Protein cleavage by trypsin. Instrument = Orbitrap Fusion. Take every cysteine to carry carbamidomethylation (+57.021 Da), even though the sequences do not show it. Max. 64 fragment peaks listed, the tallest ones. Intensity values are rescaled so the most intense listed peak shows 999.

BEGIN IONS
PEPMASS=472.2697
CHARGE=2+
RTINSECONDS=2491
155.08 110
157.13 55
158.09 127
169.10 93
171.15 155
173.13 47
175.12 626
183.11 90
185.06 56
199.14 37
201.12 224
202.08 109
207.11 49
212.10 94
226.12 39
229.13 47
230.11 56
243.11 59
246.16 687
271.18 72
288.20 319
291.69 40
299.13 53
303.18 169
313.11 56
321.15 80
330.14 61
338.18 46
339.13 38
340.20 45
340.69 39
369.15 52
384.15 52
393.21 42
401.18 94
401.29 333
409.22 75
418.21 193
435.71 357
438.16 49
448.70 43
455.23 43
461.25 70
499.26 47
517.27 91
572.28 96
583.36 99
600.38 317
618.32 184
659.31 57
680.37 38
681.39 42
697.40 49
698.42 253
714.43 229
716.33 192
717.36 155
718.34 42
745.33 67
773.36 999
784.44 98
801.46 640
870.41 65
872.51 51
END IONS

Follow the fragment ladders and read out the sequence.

Taking the precursor at m/z 472.2697 with its charge of 2+, we get a neutral mass of 942.525 Da.

y ladder as read from the C-terminus, with water plus a proton (19.018) as the base:
y1 175.12: +156.10 = R
y2 288.20: +113.08 = L/I
y3 401.29: +113.09 = L/I
y5 600.38: +199.09 = a gap (could be A + Q, in either order)
y6 714.43: +114.05 = N
y7 801.46: +87.03 = S
Remainder from the last y ion to MH+: 142.07 = possibly A + A

What the steps support is [142.07]SN[199.09]LLR; they leave the rest open. Read L as L or I.

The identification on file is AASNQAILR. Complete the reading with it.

142.07 Da is AA, whose residues add up to 142.074.
199.09 Da is QA, whose residues add up to 199.096.
The peptide's calculated mass is 942.525 Da.

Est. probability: 99%
Interpreted peaks:
158.09 y1-17
175.12 y1
212.10 b3-18
230.11 b3
271.18 y2-17
288.20 y2
330.14 SNQ internal
401.18 ASNQ internal
401.29 y3
583.36 y5-17
600.38 y5
697.40 y6-17
714.43 y6
784.44 y7-17
801.46 y7
Further peaks fit a co-eluting peptide: APGGSYAYR, charge 2, m/z 471.23; its peaks: b2 169.10, b3 226.12, y2 338.18, y3 409.22, y5 659.31, y6 716.33, y7 773.36, y8 870.41